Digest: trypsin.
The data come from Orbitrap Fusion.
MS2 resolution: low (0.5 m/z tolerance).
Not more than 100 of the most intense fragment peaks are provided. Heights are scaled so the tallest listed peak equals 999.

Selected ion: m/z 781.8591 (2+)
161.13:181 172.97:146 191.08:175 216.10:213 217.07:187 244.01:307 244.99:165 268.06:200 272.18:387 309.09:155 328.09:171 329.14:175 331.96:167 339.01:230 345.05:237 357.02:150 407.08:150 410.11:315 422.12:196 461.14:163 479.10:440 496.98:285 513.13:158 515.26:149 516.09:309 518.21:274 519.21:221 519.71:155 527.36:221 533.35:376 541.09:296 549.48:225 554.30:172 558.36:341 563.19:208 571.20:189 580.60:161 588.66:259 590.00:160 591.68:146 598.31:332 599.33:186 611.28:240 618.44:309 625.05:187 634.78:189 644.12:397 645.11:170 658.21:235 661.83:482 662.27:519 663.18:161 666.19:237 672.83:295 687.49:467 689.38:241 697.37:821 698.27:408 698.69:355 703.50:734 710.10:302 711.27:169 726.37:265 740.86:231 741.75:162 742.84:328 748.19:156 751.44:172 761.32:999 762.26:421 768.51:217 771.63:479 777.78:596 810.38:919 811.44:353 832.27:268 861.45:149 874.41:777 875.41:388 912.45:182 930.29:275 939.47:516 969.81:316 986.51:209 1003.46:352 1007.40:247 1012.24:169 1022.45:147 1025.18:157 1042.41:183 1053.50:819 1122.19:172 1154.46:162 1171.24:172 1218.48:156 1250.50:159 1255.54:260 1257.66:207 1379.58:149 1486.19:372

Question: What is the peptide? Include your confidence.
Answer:
1) NETTNELVENM(ox)PR: firm

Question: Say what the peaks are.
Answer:
* 216.10 = a2
* 244.01 = b2
* 272.18 = y2
* 328.09 = b3-NH3
* 345.05 = b3
* 515.26 = y4-H2O
* 533.35 = y4
* 662.27 = y5
* 663.18 = y5 isotope
* 689.38 = b6
* 761.32 = y6
* 762.26 = y6 isotope
* 874.41 = y7
* 875.41 = y7 isotope
* 1003.46 = y8
* 1218.48 = y10

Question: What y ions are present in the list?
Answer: y2, y4, y5, y6, y7, y8 and y10.